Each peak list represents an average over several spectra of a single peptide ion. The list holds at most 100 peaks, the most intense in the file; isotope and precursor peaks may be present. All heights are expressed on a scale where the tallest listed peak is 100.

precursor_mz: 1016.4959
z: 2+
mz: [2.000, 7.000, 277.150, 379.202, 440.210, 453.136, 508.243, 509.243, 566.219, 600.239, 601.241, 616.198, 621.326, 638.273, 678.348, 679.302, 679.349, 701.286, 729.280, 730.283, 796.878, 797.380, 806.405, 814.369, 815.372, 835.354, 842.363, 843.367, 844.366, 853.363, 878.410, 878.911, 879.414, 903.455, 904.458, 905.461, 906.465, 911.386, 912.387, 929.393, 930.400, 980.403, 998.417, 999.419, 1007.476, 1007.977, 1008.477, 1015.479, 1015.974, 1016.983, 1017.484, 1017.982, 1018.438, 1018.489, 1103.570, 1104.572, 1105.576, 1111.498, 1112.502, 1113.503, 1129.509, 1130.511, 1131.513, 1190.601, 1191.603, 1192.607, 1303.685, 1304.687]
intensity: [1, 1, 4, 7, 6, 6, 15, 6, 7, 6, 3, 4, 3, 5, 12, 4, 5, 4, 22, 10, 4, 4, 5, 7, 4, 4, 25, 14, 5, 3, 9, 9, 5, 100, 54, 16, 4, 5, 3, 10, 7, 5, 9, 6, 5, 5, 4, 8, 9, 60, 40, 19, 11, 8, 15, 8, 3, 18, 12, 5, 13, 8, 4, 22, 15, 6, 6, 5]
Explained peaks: [(379.202, "y(3)"), (508.243, "y(4)"), (621.326, "y(5)"), (678.348, "y(6)"), (806.405, "y(7)"), (903.455, "y(8)"), (1103.570, "y(10)"), (1190.601, "y(11)"), (1303.685, "y(12)"), (796.878, "y(14) 2+"), (878.410, "y(15) 2+"), (277.150, "b(2)"), (440.210, "b(3)"), (600.239, "b(4)"), (729.280, "b(5)"), (842.363, "b(6)"), (929.393, "b(7)"), (1129.509, "b(9)"), (911.386, "b(7)-H2O"), (998.417, "b(8)-H2O"), (1111.498, "b(9)-H2O"), (701.286, "a(5)"), (814.369, "a(6)"), (1007.476, "prec-H2O 2+"), (453.136, "int YC[+57.0215]E"), (566.219, "int YC[+57.0215]EI"), (616.198, "int YYC[+57.0215]E"), (509.243, "y(4) iso1"), (601.241, "b(4) iso1"), (679.349, "y(6) iso1"), (730.283, "b(5) iso1"), (797.380, "y(14) 2+ iso1"), (815.372, "a(6) iso1"), (843.367, "b(6) iso1"), (844.366, "b(6) iso2"), (878.911, "y(15) 2+ iso1"), (879.414, "y(15) 2+ iso2"), (904.458, "y(8) iso1"), (905.461, "y(8) iso2"), (906.465, "y(8) iso3"), (912.387, "b(7)-H2O iso1"), (930.400, "b(7) iso1"), (999.419, "b(8)-H2O iso1"), (1007.977, "prec-H2O 2+ iso1"), (1008.477, "prec-H2O 2+ iso2"), (1104.572, "y(10) iso1"), (1105.576, "y(10) iso2"), (1112.502, "b(9)-H2O iso1"), (1113.503, "b(9)-H2O iso2"), (1130.511, "b(9) iso1"), (1131.513, "b(9) iso2"), (1191.603, "y(11) iso1"), (1192.607, "y(11) iso2"), (1304.687, "y(12) iso1")]
Suggested sequence: LYYC[+57.0215]EISSLPQGIEGFR
P(correct): 99%
Other candidates: nothing close
Modifications: carbamidomethylation on C4 | Theoretical neutral mass: 2030.9772 Da | Matched intensity: 77% | Stretches of unproven order: L1-Y2, S8-L9, G15-R17

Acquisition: The sample derives from Zea mays. Tandem mass spectra were obtained by CID.